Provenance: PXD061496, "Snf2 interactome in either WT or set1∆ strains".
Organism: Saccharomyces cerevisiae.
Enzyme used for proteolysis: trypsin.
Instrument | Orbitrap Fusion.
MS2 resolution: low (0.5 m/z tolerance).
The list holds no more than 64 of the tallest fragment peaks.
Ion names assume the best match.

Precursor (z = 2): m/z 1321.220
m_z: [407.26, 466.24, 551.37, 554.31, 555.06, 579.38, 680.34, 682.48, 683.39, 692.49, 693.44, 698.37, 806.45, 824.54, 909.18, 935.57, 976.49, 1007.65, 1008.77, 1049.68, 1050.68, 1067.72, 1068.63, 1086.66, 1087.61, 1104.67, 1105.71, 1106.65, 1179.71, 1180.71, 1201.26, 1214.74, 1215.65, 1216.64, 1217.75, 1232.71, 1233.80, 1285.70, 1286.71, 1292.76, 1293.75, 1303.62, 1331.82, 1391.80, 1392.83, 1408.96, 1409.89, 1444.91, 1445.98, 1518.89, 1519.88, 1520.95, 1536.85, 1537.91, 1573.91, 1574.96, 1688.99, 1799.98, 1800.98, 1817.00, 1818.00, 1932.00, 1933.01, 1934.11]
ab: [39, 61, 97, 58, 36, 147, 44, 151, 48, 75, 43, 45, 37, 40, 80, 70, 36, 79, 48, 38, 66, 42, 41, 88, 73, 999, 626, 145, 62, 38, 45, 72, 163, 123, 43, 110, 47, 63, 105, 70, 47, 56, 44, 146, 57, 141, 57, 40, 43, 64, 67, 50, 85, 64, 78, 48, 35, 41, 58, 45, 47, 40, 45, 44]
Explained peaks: 407.26 [y3], 554.31 [y4], 682.48 [y5], 1007.65 [y8], 1104.67 [y9], 1232.71 [y10], 1331.82 [y11], 1444.91 [y12], 1573.91 [y13], 1688.99 [y14], 1817.00 [y15], 909.18 [y15 2+], 1932.00 [y16], 824.54 [b7], 1067.72 [b9], 1408.96 [b12], 1536.85 [b13], 1086.66 [y9-H2O], 1214.74 [y10-H2O], 1215.65 [y10-NH3], 1799.98 [y15-NH3], 466.24 [b4-NH3], 579.38 [b5-NH3], 692.49 [b6-NH3], 806.45 [b7-H2O], 935.57 [b8-NH3], 1049.68 [b9-H2O], 1050.68 [b9-NH3], 1179.71 [b10-NH3], 1292.76 [b11-NH3], 1391.80 [b12-NH3], 1518.89 [b13-H2O], 1519.88 [b13-NH3], 683.39 [y5 M+1], 693.44 [b6-NH3 M+1], 1008.77 [y8 M+1], 1105.71 [y9 M+1], 1180.71 [b10-NH3 M+1], 1216.64 [y10-NH3 M+1], 1233.80 [y10 M+1], 1293.75 [b11-NH3 M+1], 1392.83 [b12-NH3 M+1], 1409.89 [b12 M+1], 1445.98 [y12 M+1], 1520.95 [b13-NH3 M+1], 1537.91 [b13 M+1], 1574.96 [y13 M+1], 1818.00 [y15 M+1], 1933.01 [y16 M+1]
Leading candidate: QILQILDQDELVQPPLDKFPYK via the M+1 peak, 95%
PTMs: none
Molecular formula: C123H194N28O36
Theoretical neutral mass: 2639.4211 Da
Share of listed intensity explained: 84%
Bonds covered: 12 of 21
From protein: SWI/SNF global transcription activator complex subunit SWP82 (SWP82, P43554)
Observed mass: 2640.425 Da (M+1 peak)